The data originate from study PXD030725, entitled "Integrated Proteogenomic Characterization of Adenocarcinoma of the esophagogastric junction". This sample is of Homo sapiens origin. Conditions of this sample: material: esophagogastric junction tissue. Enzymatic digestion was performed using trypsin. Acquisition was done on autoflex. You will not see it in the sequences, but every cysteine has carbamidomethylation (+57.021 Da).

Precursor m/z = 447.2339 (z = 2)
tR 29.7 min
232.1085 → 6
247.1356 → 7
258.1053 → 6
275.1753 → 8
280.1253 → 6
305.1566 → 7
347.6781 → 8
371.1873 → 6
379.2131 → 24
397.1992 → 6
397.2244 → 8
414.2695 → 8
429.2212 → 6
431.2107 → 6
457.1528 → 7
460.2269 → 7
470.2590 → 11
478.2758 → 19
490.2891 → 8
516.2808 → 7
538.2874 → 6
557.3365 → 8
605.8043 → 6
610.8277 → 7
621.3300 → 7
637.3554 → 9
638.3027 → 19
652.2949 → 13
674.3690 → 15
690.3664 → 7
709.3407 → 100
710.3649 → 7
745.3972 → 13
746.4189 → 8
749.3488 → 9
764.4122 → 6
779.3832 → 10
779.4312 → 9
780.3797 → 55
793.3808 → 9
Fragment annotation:
| m/z | ion |
|---|---|
| 379.2131 | y3 |
| 478.2758 | y4 |
| 638.3027 | y5 |
| 709.3407 | y6 |
| 780.3797 | y7 |
| 305.1566 | y2-NH3 |
Best match: LAACVGFR, 0.99
Modified residues: only the fixed ones
Elemental formula: C39H64N12O10S
Calculated monoisotopic mass: 892.4589 Da
Precursor error: -6.3 ppm
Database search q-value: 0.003
Protein match: RAS guanyl-releasing protein 2 (RASGRP2, Q7LDG7)
Neutral mass: 892.453 Da
Stretches of unproven order: G6-R8